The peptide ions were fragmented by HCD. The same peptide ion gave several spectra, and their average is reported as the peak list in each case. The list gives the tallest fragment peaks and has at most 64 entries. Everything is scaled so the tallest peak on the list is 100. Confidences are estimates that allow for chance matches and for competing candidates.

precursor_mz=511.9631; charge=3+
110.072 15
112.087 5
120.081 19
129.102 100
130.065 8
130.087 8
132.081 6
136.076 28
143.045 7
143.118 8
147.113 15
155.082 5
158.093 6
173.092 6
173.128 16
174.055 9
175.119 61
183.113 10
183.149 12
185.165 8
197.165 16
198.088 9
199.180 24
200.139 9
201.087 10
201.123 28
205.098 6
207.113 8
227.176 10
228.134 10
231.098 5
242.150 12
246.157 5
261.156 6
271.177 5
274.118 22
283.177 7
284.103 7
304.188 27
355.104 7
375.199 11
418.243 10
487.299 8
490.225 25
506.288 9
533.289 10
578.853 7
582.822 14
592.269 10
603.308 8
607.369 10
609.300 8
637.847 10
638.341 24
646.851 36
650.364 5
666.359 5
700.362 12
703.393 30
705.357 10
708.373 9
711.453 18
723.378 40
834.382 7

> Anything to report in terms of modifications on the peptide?
No reportable modification.

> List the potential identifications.
KIQVTELDLYRR (0.99)

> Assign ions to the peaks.
y1 = 175.119, y4 = 607.369, y4(2+) = 304.188, y6(2+) = 418.243, y8(2+) = 533.289, y9(2+) = 582.822, y10(2+) = 646.851, y11(2+) = 703.393, y1-NH3 = 158.093, y10-H2O(2+) = 637.847, y10-NH3(2+) = 638.341, parent-NH3(3+) = 506.288, imm R-NH3 = 112.087, imm Y = 136.076